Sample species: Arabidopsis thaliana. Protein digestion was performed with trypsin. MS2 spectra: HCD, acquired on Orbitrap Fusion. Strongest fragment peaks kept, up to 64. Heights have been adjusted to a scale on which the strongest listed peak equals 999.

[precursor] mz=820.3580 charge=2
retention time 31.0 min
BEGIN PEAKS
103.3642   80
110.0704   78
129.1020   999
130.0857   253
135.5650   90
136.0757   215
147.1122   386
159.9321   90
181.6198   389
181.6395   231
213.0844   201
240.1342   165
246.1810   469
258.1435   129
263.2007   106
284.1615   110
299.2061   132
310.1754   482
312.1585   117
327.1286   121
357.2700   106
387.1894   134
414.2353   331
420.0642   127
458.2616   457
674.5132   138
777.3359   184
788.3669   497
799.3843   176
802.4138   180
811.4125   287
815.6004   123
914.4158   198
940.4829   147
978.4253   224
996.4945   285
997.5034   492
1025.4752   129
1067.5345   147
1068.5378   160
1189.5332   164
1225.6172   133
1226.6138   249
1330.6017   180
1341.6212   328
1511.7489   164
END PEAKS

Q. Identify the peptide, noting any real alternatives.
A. KEEFQDEEM[+15.9949]PDVK
Estimated confidence: 99%
Lower-ranked matches: none close

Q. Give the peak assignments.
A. y(1) (147.1122); y(2) (246.1810); y(4) (458.2616); y(8) (978.4253); b(2) (258.1435); b(3) (387.1894); b(6) (777.3359); y(1)-H2O (129.1020); y(1)-NH3 (130.0857); y(7)-CH4SO (799.3843); y(8)-CH4SO (914.4158); y(10)-CH4SO (1189.5332); b(2)-H2O (240.1342); prec-CH4SO 2+ (788.3669)

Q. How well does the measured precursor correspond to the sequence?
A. The m/z calculates to 820.3614, so the error is -4.2 ppm.

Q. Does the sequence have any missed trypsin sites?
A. Yes, 1: after K1.

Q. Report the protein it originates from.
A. Probable ATP synthase 24 kDa subunit, mitochondrial (At2g21870, Q9SJ12), residues 220 to 232 (other genes whose proteins hold it: 1).